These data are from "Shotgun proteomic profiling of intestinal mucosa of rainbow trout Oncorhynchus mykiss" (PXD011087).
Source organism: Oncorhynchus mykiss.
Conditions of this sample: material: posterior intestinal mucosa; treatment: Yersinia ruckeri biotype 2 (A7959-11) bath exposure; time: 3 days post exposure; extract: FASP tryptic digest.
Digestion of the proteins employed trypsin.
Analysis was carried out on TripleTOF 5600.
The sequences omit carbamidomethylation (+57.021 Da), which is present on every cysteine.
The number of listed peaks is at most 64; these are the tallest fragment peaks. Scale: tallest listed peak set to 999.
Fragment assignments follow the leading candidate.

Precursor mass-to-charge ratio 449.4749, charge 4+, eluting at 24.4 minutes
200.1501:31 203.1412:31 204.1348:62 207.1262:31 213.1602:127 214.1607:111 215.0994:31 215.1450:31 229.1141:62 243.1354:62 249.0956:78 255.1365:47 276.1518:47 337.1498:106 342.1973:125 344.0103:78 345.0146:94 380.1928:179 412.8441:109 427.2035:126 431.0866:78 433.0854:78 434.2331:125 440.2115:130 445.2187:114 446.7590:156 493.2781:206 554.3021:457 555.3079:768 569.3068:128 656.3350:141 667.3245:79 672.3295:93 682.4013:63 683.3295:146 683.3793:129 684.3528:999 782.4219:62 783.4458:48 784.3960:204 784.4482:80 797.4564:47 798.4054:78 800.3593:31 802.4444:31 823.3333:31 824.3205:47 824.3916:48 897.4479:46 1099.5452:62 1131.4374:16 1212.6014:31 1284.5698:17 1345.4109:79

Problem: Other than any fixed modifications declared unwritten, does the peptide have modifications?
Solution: Negative.

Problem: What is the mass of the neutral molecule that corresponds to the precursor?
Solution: Using (m/z − 1.00728) × 4, the mass is 1793.870 Da.

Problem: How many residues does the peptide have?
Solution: Residue count: 15.

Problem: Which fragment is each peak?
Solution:
204.1348  y2
434.2331  y4
672.3295  y6
897.4479  y8
243.1354  b2
380.1928  b3
493.2781  b4
656.3350  b5
784.3960  b6
440.2115  y8-H2O²⁺
445.2187  precursor-NH3⁴⁺

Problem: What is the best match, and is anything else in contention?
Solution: IEHLYQNPQTHTEGK [0.99]

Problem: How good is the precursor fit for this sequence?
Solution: The m/z calculates to 449.4747, so the error is +0.5 ppm.

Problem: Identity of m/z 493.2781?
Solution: m/z 493.2781, ion b4, the first 4 residues (IEHL), charge 1+.

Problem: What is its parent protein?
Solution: GDP-mannose 4,6 dehydratase (A0A8L0DNP5), residues 649 to 663.